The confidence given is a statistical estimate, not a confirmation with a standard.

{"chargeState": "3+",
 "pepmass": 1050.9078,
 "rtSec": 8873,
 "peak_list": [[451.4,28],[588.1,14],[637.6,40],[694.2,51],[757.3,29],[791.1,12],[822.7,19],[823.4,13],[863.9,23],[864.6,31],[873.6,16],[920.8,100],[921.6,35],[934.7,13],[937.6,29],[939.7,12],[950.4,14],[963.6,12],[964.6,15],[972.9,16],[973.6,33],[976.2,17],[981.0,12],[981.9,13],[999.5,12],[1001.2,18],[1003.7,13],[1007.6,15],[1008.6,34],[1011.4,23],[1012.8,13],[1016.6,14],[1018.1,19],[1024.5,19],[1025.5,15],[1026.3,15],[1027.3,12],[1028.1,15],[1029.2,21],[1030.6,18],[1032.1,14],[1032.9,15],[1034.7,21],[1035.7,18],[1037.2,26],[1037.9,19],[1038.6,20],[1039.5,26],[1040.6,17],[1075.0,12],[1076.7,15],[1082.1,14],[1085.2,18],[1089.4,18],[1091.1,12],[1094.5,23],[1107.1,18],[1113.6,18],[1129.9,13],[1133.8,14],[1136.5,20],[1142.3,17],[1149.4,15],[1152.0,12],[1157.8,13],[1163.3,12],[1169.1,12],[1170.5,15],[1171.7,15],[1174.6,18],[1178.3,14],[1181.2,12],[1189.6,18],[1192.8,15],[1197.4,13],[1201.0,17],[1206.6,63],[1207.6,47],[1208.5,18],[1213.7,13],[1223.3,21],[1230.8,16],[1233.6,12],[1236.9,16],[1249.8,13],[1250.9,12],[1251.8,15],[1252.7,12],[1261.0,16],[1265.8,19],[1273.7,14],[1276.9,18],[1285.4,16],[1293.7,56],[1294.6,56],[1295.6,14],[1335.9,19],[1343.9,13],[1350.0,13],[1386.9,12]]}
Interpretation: [TMTpro]-QIQELEEVLSGLTLSPEQGTNEK[TMTpro]
Confidence in the match: fairly confident, 90%
Other contenders: n/a
Formula: C124[13C]14H230N30[15N]4O48 | Calculated monoisotopic mass: 3149.6953 Da | Precursor error: +2.0 ppm | Matched intensity: 26% | Bonds covered: 6 of 22 | Neutral mass: 3149.702 Da | Residues the ladder does not order: Q1-V8, S10-L12, T13-L14, P16-E22
Fragment annotation:
y1 451.4
b8^2+ 637.6
y3 or b9^2+ 694.2
b12^2+ 822.7
b14-H2O^2+ 920.8
y15^2+ 939.7
b7 or y19^2+ 1174.6
y8 1206.6
y8 13C 1207.6
b8 1273.7
y9 1293.7
y9 13C 1294.6
b9 1386.9

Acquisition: Species: Homo sapiens. Trypsin digestion with RapiGest, TMTpro 16plex labelling, C18 SPE, Accucore150 column 180 min gradient, Orbitrap Fusion Lumos, MS3 TMT with real-time search. Recorded for this sample: strain: HEK293T; material: cultured cells; extract: AHA-labelled newly synthesized proteins, streptavidin enrichment. Enzyme used for proteolysis: trypsin. Recorded with CID fragmentation (instrument: Orbitrap Fusion Lumos). Fragment masses are of low resolution, good to about 0.5 m/z.